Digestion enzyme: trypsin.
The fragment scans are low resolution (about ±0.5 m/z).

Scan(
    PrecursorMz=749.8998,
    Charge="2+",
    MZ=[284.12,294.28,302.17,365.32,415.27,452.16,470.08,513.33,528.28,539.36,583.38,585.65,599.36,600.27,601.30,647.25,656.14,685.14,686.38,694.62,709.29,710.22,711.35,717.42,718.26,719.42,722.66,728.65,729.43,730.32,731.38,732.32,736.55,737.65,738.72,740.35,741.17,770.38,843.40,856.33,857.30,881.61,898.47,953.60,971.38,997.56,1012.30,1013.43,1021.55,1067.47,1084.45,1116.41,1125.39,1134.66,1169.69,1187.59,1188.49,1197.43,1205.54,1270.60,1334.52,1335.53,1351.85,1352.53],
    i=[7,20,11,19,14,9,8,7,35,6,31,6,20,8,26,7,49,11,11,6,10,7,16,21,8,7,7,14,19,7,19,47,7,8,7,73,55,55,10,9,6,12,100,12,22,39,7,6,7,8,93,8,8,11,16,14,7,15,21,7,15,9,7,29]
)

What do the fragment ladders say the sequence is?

Precursor at m/z 749.8998 and 2+, hence neutral mass 1497.785 Da.

Take water plus a proton (19.018) as the start and read the y series from the C-terminus:
y2 294.28: +275.26 = a gap that may be F + K/Q, or K/Q + M(+15.99) (this step gives no order)
y3 365.32: +71.04 = A
y4 528.28: +162.96 = Y
y6 770.38: +242.10 = a gap that may be E + L/I, or K/Q + N (this step gives no order)
y7 898.47: +128.09 = K/Q
y8 997.56: +99.09 = V
y9 1084.45: +86.89 = S
y10 1197.43: +112.98 = L/I
From the last y ion to the intact peptide (MH+): 301.36 = a gap that may be D + W (this step gives no order)

For the b series, read from the N-terminus and start from a proton (1.007):
b ion 302.17: +301.16 = a gap that may be D + W (this step gives no order)
b ion 415.27: +113.10 = L/I
b ion 601.30: +186.03 = a gap that may be W, or A + D, or E + G, or S + V (this step gives no order)
b ion 729.43: +128.13 = K/Q
b ion 843.40: +113.97 = N
b ion 971.38: +127.98 = K/Q
b ion 1134.66: +163.28 = Y
b ion 1205.54: +70.88 = A
b ion 1352.53: +146.99 = F
Remaining mass between the last b ion and MH+ - H2O: 128.25 = K/Q

Together the steps give (301.16 Da)LSV(K/Q)N(K/Q)YAF(K/Q), with each open stretch written as its mass. Leu and Ile weigh the same, so both are written L.

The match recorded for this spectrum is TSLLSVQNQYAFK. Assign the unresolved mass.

Gap 301.16 -> TSL (301.164)
Calculated mass 1497.783 Da; observed 1497.785 Da.

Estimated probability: 99%
Ions assigned:
m/z 284.12: b3-H2O+
m/z 294.28: y2+
m/z 302.17: b3+
m/z 365.32: y3+
m/z 415.27: b4+
m/z 528.28: y4+
m/z 583.38: b6-H2O+
m/z 599.36: y10++
m/z 601.30: b6+
m/z 656.14: y5+ or y11++
m/z 711.35: b7-H2O+
m/z 729.43: b7+
m/z 730.32: b7+ M+1
m/z 770.38: y6+
m/z 843.40: b8+
m/z 898.47: y7+
m/z 953.60: b9-H2O+
m/z 971.38: b9+
m/z 997.56: y8+
m/z 1067.47: y9-NH3+
m/z 1084.45: y9+
m/z 1116.41: b10-H2O+
m/z 1134.66: b10+
m/z 1187.59: b11-H2O+
m/z 1197.43: y10+
m/z 1205.54: b11+
m/z 1334.52: b12-H2O+
m/z 1335.53: b12-H2O+ M+1
m/z 1352.53: b12+